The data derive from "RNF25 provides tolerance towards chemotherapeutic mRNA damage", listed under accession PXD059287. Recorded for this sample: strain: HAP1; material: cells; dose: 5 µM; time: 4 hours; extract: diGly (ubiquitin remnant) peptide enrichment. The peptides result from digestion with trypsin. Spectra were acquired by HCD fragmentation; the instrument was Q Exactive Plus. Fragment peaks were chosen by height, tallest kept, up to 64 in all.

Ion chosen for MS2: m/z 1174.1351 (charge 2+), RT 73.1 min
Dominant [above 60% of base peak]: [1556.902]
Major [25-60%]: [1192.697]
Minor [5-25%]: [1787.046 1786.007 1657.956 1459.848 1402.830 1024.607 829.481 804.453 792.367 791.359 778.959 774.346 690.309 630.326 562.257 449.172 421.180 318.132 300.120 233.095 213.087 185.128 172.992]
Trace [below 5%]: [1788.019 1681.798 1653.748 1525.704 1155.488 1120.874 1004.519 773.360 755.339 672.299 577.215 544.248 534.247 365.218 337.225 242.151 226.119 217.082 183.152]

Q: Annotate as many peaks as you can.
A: y1 +R(+10) = 185.128, y9 = 1024.607, y11 +PA = 1192.697, y13 +PL = 1402.830, y14 +G = 1459.848, y15 +P = 1556.902, y15^2+ = 778.959, y16 +T = 1657.956, y16^2+ = 829.481, y17 +Q = 1786.007, b2 +TD = 217.082, b3 +T = 318.132, b4 +M = 449.172, b5 +I = 562.257, b6 +Q = 690.309, b7 +T = 791.359, b3-H2O = 300.120, b5-H2O = 544.248, b6-H2O = 672.299, b7-H2O = 773.360, b7-NH3 = 774.346, a4 = 421.180, internal PQ = 226.119, internal TM = 233.095, internal IQ = 242.151, internal PGPL = 365.218

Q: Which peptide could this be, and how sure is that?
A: TDTMIQTPGPLPAPQLTSTVLR(+10)
Est. probability: 0.99
Competing matches: none found

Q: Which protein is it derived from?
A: Cohesin subunit SA-1 (STAG1, Q8WVM7), residues 1102 to 1123.

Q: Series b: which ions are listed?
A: b2, b3, b4, b5, b6 and b7.